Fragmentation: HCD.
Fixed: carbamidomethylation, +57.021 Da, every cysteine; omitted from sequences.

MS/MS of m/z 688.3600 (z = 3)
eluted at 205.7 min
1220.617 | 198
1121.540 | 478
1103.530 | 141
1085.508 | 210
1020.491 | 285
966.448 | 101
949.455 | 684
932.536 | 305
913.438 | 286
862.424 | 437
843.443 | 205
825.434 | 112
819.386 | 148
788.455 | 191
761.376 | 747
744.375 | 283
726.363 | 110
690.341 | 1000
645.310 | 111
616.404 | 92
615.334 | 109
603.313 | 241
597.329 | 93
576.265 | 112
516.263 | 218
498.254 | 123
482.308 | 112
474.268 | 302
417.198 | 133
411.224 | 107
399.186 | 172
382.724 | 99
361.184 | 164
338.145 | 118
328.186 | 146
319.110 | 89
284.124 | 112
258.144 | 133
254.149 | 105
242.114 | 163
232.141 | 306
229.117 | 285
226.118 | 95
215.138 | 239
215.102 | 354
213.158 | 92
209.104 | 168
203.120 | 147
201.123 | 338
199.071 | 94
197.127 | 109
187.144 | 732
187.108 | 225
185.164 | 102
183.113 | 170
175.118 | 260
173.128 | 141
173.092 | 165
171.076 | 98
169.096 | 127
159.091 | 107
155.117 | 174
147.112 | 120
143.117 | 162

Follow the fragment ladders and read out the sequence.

For the precursor at m/z 688.3600 in charge state 3+, the neutral mass is 2062.058 Da.

Stepping through the y ions from the C-terminus, beginning from water plus a proton (19.018):
y1 175.118: +156.100 = R
y2 232.141: +57.023 = G
y3 361.184: +129.043 = E
y4 474.268: +113.084 = L/I
y5 603.313: +129.045 = E
y6 690.341: +87.028 = S
y7 761.376: +71.035 = A
y8 862.424: +101.048 = T
y9 949.455: +87.031 = S
y10 1020.491: +71.036 = A
y11 1121.540: +101.049 = T
y12 1220.617: +99.077 = V
Gap between the last y ion and the whole peptide (MH+): 842.45 = unidentified residues

b series, reading in from the N-terminus, initial value a proton (1.007):
b2 215.102: +214.095 = maybe D + V; order not shown
b ion 516.263: +301.161 = unidentified residues
b ion 615.334: +99.071 = V
b ion 744.375: +129.041 = E
b ion 843.443: +99.068 = V

So far the sequence reads [214.095 Da][301.161 Da]VEVVTASTASELEGR, with masses in place of the unread parts. Mass does not tell L from I, so L stands for either.

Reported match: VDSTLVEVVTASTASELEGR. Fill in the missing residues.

214.095 Da is VD, whose residues add up to 214.095.
301.161 Da is STL, whose residues add up to 301.164.
Total: 2062.043 Da calculated, 2062.058 Da from the precursor.

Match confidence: probable
Matched peaks:
690.341 → y6
761.376 → y7
187.144 → internal-TL-CO
949.455 → y9
1121.540 → y11
862.424 → y8
215.102 → b2
201.123 → internal-VT
232.141 → y2
474.268 → y4
229.117 → internal-VE
1020.491 → y10
744.375 → b7
175.118 → y1
603.313 → y5
215.138 → internal-TL
187.108 → a2
516.263 → b5
843.443 → b8
1220.617 → y12
183.113 → internal-VT-H2O
173.092 → internal-TA
361.184 → y3
328.186 → internal-VEV
173.128 → internal-VT-CO
1103.530 → y11-H2O
417.198 → internal-DSTL
498.254 → b5-H2O
284.124 → b3-H2O
825.434 → b8-H2O
726.363 → b7-H2O
615.334 → b6
197.127 → internal-TL-H2O
185.164 → internal-LV-CO
213.158 → internal-LV